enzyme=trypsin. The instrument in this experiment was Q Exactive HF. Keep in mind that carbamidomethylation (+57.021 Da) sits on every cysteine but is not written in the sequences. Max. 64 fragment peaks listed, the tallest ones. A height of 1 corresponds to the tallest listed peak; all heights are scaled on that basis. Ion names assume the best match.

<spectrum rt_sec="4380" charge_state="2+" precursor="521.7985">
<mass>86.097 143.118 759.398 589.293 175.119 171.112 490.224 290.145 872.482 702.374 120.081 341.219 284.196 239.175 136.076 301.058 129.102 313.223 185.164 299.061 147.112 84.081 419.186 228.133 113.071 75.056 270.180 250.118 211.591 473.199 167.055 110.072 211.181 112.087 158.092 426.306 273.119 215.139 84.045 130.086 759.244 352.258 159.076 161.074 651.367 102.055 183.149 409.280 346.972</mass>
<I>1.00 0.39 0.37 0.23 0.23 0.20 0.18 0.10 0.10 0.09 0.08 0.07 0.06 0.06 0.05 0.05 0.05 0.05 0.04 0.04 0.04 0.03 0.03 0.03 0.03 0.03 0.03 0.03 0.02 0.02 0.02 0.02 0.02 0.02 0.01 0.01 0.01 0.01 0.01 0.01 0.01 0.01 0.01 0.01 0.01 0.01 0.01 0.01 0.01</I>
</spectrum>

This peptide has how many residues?
It contains 10 residues.

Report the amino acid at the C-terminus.
Arginine, written R.

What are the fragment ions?
y1 (175.119), y2 (290.145), y3 (419.186), y4 (490.224), y5 (589.293), y6 (702.374), y7 (759.398), y8 (872.482), b2 (171.112), b3 (284.196), b4 (341.219), y1-NH3 (158.092), y2-NH3 (273.119), y4-NH3 (473.199), a2 (143.118), a4 (313.223), int. GLV (270.180), Imm-E-H2O (84.045), Imm-L/I (86.097), Imm-E (102.055), Imm-R-NH3 (112.087)

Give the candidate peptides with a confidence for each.
1. GIIGLVAEDR	99%

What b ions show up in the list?
b2, b3 and b4.

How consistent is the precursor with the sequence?
The theoretical value, m/z 521.7982, yields a relative error of +0.6 ppm.

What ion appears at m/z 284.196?
The peak at m/z 284.196 is assigned to b3, which represents the first 3 residues (GII), charge 1+.

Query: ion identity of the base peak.
Identity of m/z 86.097: Imm-L/I - the immonium ion of leucine or isoleucine.